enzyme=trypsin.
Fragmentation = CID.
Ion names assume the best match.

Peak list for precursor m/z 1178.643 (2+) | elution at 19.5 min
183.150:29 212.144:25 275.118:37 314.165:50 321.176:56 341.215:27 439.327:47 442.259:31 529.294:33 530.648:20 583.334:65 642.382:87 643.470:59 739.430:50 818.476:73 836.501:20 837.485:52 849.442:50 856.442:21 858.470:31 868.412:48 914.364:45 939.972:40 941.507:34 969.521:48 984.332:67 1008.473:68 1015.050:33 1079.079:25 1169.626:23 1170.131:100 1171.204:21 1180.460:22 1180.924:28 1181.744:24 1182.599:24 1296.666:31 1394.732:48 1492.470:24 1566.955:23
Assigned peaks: y3 (321.176); int NLI (341.215); int LIIV (439.327); b5 (529.294); b6 (642.382); b7 (739.430); b8-H2O (818.476); b8 (836.501); y15-NH3++ (849.442); parent-H2O++ (1169.626); parent-NH3++ (1170.131)
Suggested sequence: SIKAEIPPC(cam)KEETNLIIVSSK [good]
Mods: carbamidomethylation on C9
Elemental formula: C103H178N26O34S
Calculated mass: 2355.2719 Da
Backbone bonds with an ion: 5 of 20